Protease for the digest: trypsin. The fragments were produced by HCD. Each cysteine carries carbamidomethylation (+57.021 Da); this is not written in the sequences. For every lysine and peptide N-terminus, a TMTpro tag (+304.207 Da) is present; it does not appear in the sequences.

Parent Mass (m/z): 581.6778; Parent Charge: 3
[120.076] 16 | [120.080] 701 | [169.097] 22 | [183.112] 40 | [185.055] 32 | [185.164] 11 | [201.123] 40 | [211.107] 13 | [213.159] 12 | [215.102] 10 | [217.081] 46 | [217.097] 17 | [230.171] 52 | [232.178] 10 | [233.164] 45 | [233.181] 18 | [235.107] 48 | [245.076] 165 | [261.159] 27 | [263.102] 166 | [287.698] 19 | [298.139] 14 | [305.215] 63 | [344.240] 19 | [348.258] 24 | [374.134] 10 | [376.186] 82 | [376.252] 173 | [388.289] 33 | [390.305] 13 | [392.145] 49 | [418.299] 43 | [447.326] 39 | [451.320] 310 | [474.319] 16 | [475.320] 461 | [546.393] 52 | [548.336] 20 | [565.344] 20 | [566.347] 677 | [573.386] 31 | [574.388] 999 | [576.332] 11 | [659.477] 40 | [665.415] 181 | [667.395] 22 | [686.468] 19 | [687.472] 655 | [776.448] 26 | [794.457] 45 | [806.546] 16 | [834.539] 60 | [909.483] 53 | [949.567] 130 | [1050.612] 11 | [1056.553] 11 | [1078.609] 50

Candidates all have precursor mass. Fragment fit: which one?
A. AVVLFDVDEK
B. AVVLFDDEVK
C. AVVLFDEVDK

Option C. b and y ions with a match: 10 for A, 10 for B and 13 for C.

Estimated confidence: very strong, 99%
Assigned peaks: 451.320: y1, 566.347: y2, 665.415: y3, 794.457: y4, 909.483: y5, 1056.553: y6, 376.252: b1, 475.320: b2, 574.388: b3, 687.472: b4, 834.539: b5, 949.567: b6, 1078.609: b7, 548.336: y2-H2O, 776.448: y4-H2O, 348.258: a1, 447.326: a2, 546.393: a3, 659.477: a4, 806.546: a5, 1050.612: a7, 185.164: int VL-CO, 213.159: int VL, 215.102: int VD, 217.081: int DE-CO, 233.164: int LF-CO, 235.107: int FD-CO, 245.076: int DE, 261.159: int LF, 263.102: int FD, 374.134: int FDE-H2O, 376.186: int LFD, 392.145: int FDE, 120.080: immonium F, 305.215: tag ion